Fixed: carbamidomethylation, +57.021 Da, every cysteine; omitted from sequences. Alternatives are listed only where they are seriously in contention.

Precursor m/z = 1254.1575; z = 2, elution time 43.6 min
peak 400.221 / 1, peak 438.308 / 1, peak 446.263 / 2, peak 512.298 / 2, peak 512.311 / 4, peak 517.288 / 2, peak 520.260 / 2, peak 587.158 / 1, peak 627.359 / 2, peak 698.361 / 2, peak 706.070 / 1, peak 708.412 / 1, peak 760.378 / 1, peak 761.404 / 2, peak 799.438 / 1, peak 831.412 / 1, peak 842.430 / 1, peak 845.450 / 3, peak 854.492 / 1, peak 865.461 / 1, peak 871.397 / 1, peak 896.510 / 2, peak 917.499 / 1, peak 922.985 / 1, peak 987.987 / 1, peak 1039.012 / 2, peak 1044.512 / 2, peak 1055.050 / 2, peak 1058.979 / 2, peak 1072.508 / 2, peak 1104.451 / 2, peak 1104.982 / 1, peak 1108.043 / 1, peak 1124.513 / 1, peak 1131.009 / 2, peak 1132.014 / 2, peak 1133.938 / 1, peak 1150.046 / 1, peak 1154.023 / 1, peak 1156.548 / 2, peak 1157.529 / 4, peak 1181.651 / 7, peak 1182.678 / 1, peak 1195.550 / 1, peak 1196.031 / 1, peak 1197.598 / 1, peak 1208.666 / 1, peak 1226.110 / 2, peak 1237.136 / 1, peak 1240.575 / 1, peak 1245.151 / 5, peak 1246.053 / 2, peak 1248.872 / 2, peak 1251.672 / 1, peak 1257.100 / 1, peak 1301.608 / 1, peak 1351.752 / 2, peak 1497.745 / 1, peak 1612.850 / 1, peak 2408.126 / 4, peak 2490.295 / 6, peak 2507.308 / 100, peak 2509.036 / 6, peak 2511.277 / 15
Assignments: 446.263 y(4) | 517.288 y(5) +A | 760.378 y(8) +GN(+0.98)A | 1157.529 y(12) | 1497.745 y(16) | 1055.050 y(22)++ | 512.311 b(5) | 698.361 b(7) +GE | 896.510 b(9) +VV | 1251.672 b(13) | 871.397 y(9)-H2O | 1245.151 precursor-H2O++
Interpretation: VGELIGEVVNGLAVNGPEGN(+0.98)AAVEAK
Reliability: 60%
Alternatives: VGELIGEVVNGLAVN(+0.98)GPEGNAAVEAK (10%); VGELIGEVVN(+0.98)GLAVNGPEGNAAVEAK (5%)
Neutral mass: 2506.300 Da

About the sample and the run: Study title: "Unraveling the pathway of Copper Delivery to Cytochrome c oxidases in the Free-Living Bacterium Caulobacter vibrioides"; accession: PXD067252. Sampled organism(s): Caulobacter vibrioides NA1000. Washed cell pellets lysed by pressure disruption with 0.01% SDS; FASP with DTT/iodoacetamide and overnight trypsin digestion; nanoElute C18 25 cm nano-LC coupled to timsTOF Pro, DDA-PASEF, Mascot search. Experimental condition: strain: NA1000; material: whole cells. Enzyme used for proteolysis: trypsin. These spectra were measured on timsTOF Pro.